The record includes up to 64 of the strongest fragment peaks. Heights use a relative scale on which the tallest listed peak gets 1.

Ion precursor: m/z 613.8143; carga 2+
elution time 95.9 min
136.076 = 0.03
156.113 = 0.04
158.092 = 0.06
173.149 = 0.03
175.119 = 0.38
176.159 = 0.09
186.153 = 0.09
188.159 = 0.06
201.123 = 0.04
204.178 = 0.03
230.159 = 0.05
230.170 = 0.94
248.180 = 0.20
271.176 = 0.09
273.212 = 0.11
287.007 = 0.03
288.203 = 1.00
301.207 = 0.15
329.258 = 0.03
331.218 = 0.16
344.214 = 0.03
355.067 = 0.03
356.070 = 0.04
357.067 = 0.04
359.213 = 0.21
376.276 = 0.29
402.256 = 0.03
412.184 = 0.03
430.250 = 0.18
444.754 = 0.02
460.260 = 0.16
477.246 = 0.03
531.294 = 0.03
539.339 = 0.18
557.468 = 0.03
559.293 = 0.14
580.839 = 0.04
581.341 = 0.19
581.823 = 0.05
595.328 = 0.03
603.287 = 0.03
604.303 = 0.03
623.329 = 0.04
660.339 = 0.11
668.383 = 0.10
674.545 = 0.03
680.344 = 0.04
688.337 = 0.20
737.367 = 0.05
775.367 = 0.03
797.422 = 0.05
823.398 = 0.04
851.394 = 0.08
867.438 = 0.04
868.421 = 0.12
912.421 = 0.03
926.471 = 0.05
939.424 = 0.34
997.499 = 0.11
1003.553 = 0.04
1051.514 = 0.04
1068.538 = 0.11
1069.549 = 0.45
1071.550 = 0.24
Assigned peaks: imm Y = 136.076, y(1)-NH3 = 158.092, y(1) = 175.119, cleaved tag = 230.170, y(2)-NH3 = 271.176, y(2) = 288.203, a(1) = 331.218, b(1) = 359.213, b(2) = 460.260, a(3) = 595.328, y(6) = 604.303, b(3) = 623.329, b(4) = 680.344, b(5) = 737.367, y(8)-NH3 = 851.394, y(8) = 868.421, b(7) = 939.424
Match: [TMT6plex]-ETYGGSDLR
Confidence: 99%
Competing matches: none found
Mods: a TMT 6/10/11-plex tag on the N-terminus | Monoisotopic mass: 1225.6142 Da | Bonds covered: 7 of 8 | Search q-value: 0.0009 | Source protein: V-set and immunoglobulin domain-containing protein 2 (VSIG2, Q96IQ7) | Protein positions: 276-284 | Taxon: Homo sapiens | Order not fixed by the main ion series: S6-D7

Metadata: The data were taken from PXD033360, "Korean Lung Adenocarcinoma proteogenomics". The origin of the sample is Homo sapiens. Recorded for this sample: material: lung tissue; clinical group: never-smoker lung adenocarcinoma without EGFR or ALK alteration; extract: tryptic peptides, high-pH reversed-phase fraction, global proteome; fraction: 10. Proteolysis was carried out with trypsin. Fragment spectra were generated by HCD and measured on Q Exactive.